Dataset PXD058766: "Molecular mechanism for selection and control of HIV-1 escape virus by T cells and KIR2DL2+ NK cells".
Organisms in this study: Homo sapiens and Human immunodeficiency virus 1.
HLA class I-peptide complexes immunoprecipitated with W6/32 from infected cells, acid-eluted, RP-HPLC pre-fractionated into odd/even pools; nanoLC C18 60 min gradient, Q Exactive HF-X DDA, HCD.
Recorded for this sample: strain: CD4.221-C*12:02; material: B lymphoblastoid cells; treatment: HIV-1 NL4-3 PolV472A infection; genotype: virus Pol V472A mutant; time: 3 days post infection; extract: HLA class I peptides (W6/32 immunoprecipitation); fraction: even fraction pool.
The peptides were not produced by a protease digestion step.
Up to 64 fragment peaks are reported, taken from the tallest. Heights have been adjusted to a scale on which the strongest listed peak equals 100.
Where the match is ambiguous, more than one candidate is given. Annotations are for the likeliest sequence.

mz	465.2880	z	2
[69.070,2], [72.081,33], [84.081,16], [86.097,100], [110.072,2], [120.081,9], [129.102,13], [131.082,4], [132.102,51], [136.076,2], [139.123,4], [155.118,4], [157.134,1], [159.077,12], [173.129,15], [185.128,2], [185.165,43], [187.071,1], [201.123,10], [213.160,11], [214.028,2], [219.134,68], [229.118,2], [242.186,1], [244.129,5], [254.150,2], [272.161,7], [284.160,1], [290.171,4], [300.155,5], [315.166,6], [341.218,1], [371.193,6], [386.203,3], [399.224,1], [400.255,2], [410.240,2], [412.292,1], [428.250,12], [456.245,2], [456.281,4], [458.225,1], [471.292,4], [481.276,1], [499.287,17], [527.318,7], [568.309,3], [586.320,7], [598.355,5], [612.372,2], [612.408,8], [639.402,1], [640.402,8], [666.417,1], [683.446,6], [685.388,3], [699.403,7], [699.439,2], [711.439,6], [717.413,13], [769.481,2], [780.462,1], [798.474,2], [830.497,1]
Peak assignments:
72.08 → Imm-V
84.08 → Imm-K-NH3
86.10 → Imm-L/I
131.08 → internal AS-CO
132.10 → y1
157.13 → internal AI-CO
159.08 → internal AS
185.13 → internal AI
185.17 → a2
187.07 → internal DA
201.12 → y2-H2O
213.16 → b2
219.13 → y2
242.19 → internal IK
244.13 → internal KD
272.16 → y3-H2O
290.17 → y3
300.16 → internal DAI
315.17 → internal KDA
371.19 → internal DAIA
428.25 → internal IKDA
456.28 → b4
527.32 → b5
612.41 → a6
640.40 → b6
683.45 → a7
699.40 → y7-H2O
711.44 → b7
717.41 → y7
780.46 → b8-H2O
798.47 → b8
830.50 → y8
Candidates, best first:
1. VIKDAIASL	fairly confident
2. VLSQIVASI	doubtful
Another sequence also explains some of the peaks.
Modifications: none
Molecular formula: C42H76N10O13
Mass error: +2.3 ppm
Source protein: Unconventional myosin-IXb (MYO9B, Q13459)
Organism: Homo sapiens
Neutral mass: 928.561 Da
Order not fixed by the main ion series: K3-D4